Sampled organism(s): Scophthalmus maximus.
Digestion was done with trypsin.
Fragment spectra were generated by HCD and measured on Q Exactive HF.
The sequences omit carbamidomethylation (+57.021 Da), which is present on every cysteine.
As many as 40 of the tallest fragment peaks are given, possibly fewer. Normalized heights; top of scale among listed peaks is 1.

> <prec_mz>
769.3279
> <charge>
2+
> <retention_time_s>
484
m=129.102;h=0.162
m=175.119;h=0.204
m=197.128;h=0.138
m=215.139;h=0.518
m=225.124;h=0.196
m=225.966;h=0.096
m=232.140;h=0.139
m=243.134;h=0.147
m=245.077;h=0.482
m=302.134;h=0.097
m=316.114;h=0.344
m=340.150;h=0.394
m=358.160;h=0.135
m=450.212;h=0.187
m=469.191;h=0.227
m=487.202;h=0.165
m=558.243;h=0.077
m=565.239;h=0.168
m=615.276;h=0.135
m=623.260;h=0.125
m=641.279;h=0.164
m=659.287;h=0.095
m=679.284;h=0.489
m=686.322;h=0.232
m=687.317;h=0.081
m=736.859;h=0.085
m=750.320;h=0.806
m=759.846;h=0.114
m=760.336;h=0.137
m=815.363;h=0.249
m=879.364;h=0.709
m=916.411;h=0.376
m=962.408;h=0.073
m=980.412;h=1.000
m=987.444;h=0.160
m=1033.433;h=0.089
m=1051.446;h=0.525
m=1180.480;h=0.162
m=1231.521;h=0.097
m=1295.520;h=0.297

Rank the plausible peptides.
ELDEATEANDAM[Oxidation]GR
Match probability: 99%

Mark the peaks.
y1 175.12; y2 232.14; y4 450.21; y5 565.24; y6 679.28; y7 750.32; y8 879.36; y9 980.41; y10 1051.45; y11 1180.48; y12 1295.52; b2 243.13; b3 358.16; b4 487.20; b5 558.24; b6 659.29; y7-CH4SO 686.32; y8-CH4SO 815.36; y9-CH4SO 916.41; y9-H2O 962.41; y10-CH4SO 987.44; y10-H2O 1033.43; y12-CH4SO 1231.52; b2-H2O 225.12; b3-H2O 340.15; b4-H2O 469.19; b6-H2O 641.28; a2 215.14; internal DE 245.08; internal EAT 302.13; internal DEA 316.11